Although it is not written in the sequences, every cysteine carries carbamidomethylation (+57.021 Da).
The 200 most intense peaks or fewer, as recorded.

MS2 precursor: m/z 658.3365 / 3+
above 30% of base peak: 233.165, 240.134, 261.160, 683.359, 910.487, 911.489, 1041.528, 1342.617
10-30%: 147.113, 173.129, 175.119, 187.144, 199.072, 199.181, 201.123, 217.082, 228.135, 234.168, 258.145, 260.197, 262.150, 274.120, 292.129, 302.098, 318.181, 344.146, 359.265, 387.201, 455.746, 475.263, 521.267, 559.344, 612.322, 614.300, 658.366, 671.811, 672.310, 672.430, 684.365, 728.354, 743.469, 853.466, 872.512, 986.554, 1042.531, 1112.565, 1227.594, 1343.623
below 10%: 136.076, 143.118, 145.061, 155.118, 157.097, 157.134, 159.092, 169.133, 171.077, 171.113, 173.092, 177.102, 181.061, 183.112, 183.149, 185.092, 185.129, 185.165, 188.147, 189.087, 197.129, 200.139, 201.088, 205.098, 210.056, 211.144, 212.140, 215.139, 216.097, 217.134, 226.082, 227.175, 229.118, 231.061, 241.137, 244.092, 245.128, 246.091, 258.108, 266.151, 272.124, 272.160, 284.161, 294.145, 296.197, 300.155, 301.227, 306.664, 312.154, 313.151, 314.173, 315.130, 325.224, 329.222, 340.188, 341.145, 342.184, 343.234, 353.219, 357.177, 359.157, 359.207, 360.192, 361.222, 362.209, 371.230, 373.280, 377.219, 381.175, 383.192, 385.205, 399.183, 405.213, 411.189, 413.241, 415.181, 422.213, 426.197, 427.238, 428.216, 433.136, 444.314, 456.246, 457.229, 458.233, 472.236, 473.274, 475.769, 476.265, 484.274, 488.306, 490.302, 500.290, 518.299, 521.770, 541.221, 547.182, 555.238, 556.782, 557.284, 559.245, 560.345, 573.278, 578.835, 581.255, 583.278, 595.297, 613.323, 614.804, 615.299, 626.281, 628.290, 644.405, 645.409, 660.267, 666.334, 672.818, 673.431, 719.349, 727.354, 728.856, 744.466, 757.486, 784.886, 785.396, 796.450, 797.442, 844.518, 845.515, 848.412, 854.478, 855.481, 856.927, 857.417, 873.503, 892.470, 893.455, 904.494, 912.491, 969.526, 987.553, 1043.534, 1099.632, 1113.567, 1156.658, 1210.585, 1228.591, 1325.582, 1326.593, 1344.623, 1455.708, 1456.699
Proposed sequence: LFGSLIDDAMGGIAHNVSR
Est. probability: 0.99
PTMs: none
Chemical formula: C85H137N25O27S
Calculated monoisotopic mass: 1971.9836 Da
Cleavages seen: 17 of 18
Protein: Mitochondrial Ribosomal Protein, Small (mrps-30, O61818)
Protein's organism: Caenorhabditis elegans
Precursor neutral mass: 1971.988 Da
Stretches of unproven order: L1-F2
What each peak is: {"175.119": "y1", "262.150": "y2", "361.222": "y3", "475.263": "y4", "612.322": "y5", "306.664": "y5++", "683.359": "y6", "342.184": "y6++", "796.450": "y7", "853.466": "y8", "427.238": "y8++", "910.487": "y9", "455.746": "y9++", "1041.528": "y10", "521.267": "y10++", "1112.565": "y11", "556.782": "y11++", "1227.594": "y12", "614.300": "y12++", "1342.617": "y13", "671.811": "y13++", "1455.708": "y14", "728.354": "y14++", "856.927": "y17++", "261.160": "b2", "318.181": "b3", "405.213": "b4", "518.299": "b5", "245.128": "y2-NH3", "595.297": "y5-NH3", "666.334": "y6-NH3", "892.470": "y9-H2O", "893.455": "y9-NH3", "1325.582": "y13-NH3", "719.349": "y14-H2O++", "848.412": "y17-NH3++", "387.201": "b4-H2O", "500.290": "b5-H2O", "233.165": "a2", "377.219": "a4", "490.302": "a5", "143.118": "internal GI-CO", "145.061": "internal GS", "157.134": "internal IA-CO", "171.113": "internal GI", "173.129": "internal SL-CO", "177.102": "internal FG-CO", "183.112": "internal SL-H2O", "185.129": "internal IA", "199.181": "internal LI-CO", "201.123": "internal SL", "205.098": "internal FG", "227.175": "internal LI", "228.135": "internal GGI", "229.118": "internal ID", "231.061": "internal DD", "240.134": "internal GSL-H2O", "246.091": "internal MGG", "258.145": "internal GSL", "274.120": "internal FGS-H2O", "292.129": "internal FGS", "302.098": "internal DDA", "344.146": "internal IDD", "371.230": "internal GSLI", "415.181": "internal IDDA", "422.213": "internal AHNV", "433.136": "internal DDAM", "457.229": "internal LIDD", "234.168": "a2 M+1", "241.137": "internal GSL-H2O M+1", "456.246": "y9++ M+1", "476.265": "y4 M+1", "521.770": "y10++ M+1", "557.284": "y11++ M+1", "613.323": "y5 M+1", "614.804": "y12++ M+1", "672.310": "y13++ M+1", "672.818": "y13++ M+2", "684.365": "y6 M+1", "728.856": "y14++ M+1", "911.489": "y9 M+1", "912.491": "y9 M+2", "1042.531": "y10 M+1", "1043.534": "y10 M+2", "1113.567": "y11 M+1", "1228.591": "y12 M+1", "1326.593": "y13-NH3 M+1", "1343.623": "y13 M+1", "1344.623": "y13 M+2", "1456.699": "y14 M+1"}
Likely interfering peptide: ESLNEAIAEVLK [z=2] - y1 147.113, b2 217.082, y2 260.197, y3 359.265, y4 488.306, y5 559.344, y6 672.430, y7 743.469, y8 872.512, y9 986.554, y10 1099.632

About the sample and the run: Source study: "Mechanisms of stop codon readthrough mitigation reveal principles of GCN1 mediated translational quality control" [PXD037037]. Organisms in this study: Caenorhabditis elegans and Homo sapiens. The study examines how metazoan cells clear proteins made by stop codon readthrough into the 3′UTR, involving the BAG6 chaperone complex and the ribosome collision sensor GCN1. Proteomics covers affinity pull-downs (GFP-Trap interactome and mRNA pull-down of a YFP reporter) from C. elegans and samples from human HEK293 cells. The proteins had been digested by trypsin. The fragmentation method was HCD, and the measurements were made on Q Exactive HF.